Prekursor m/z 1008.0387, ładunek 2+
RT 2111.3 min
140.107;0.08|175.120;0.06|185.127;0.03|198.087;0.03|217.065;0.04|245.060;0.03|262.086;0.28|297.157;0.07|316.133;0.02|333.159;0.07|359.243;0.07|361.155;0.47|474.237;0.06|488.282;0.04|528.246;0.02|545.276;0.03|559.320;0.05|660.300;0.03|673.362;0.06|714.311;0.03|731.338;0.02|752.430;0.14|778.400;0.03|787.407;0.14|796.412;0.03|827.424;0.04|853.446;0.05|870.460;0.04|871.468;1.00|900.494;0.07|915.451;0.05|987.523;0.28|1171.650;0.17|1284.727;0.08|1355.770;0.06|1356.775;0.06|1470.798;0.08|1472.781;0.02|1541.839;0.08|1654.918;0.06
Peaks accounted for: [(175.120, "y1+"), (185.127, "internal LA"), (198.087, "b2-CH4SO+"), (245.060, "b2-NH3+"), (262.086, "b2+"), (297.157, "b3-CH4SO+"), (333.159, "a3+"), (359.243, "y2+"), (361.155, "b3+"), (474.237, "b4+"), (488.282, "y3+"), (528.246, "b5-NH3+"), (545.276, "b5+"), (559.320, "y4+"), (660.300, "b6+"), (673.362, "y5+"), (714.311, "b7-NH3+"), (731.338, "b7+"), (787.407, "y6+"), (900.494, "y7+"), (987.523, "y8+"), (1171.650, "y9+"), (1284.727, "y10+"), (1355.770, "y11+"), (1356.775, "y11+ isotope"), (1470.798, "y12+"), (1541.839, "y13+"), (1654.918, "y14+")]
Peptide: M[Oxidation]NVLADALK[Propionyl]SINNAEK[Propionyl]R, probability 0.90
Precursor mass error: +5.5 ppm; Share of listed intensity explained: 62%; Backbone bonds with an ion: 15 of 16; Source protein: Small ribosomal subunit protein uS8 (RPS15A, P62244); Organism: Homo sapiens; Precursor neutral mass: 2014.063 Da; Order not shown by the fragments: M1-N2

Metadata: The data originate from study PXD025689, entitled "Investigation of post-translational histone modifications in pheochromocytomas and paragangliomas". The analysed material came from Homo sapiens. Recorded for this sample: extract: histone enrichment, propionylation and phenyl isocyanate derivatisation. Proteins were digested with trypsin. Acquisition instrument: Q Exactive HF.